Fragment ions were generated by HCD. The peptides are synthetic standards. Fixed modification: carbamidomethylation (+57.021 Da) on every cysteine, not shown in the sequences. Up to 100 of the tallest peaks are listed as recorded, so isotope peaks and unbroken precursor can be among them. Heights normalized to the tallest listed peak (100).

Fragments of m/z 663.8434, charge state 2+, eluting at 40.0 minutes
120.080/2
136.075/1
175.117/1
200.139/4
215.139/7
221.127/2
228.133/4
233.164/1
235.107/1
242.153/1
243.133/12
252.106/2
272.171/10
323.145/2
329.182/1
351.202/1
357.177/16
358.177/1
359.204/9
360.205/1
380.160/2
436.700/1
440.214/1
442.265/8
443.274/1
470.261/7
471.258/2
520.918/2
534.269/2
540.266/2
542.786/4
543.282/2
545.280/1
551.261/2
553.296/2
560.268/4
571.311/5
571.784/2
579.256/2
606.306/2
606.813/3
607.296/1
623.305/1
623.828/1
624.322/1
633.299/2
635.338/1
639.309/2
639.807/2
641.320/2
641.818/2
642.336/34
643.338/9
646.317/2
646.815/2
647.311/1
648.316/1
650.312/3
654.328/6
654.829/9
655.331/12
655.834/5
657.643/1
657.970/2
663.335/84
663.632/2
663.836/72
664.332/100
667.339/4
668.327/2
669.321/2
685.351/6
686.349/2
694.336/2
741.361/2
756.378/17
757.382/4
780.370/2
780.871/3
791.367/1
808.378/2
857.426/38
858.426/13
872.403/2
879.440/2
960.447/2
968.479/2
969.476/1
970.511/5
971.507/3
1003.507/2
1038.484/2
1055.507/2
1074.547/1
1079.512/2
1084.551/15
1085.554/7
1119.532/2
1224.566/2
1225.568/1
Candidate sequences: {"LENITNPWSPR": "99%"}
Modified residues: none; Chemical formula: C59H91N17O18; Calculated monoisotopic mass: 1325.6728 Da; Matched intensity: 44%; Cleavages seen: 10 of 10; Stretches of unproven order: none
Identified fragments:
175.12 y(1)
200.14 int. NI-CO
215.14 a(2)
228.13 int. NI
243.13 b(2)
272.17 y(2)
329.18 a(3)
357.18 b(3)
358.18 b(3) M+1
359.20 y(3)
360.21 y(3) M+1
442.27 a(4)
470.26 b(4)
534.27 y(9)-NH3²⁺
542.79 y(9)²⁺
545.28 y(4)
553.30 b(5)-H2O
571.31 b(5)
607.30 y(10)²⁺
624.32 y(5)-H2O
642.34 y(5)
643.34 y(5) M+1
654.83 parent-H2O²⁺
655.33 parent-NH3²⁺
655.83 parent-NH3²⁺ M+1
667.34 b(6)-H2O
668.33 b(6)-NH3
685.35 b(6)
686.35 b(6) M+1
756.38 y(6)
757.38 y(6) M+1
857.43 y(7)
858.43 y(7) M+1
968.48 b(8)
969.48 b(8) M+1
970.51 y(8)
971.51 y(8) M+1
1038.48 b(9)-NH3
1055.51 b(9)
1084.55 y(9)
1085.55 y(9) M+1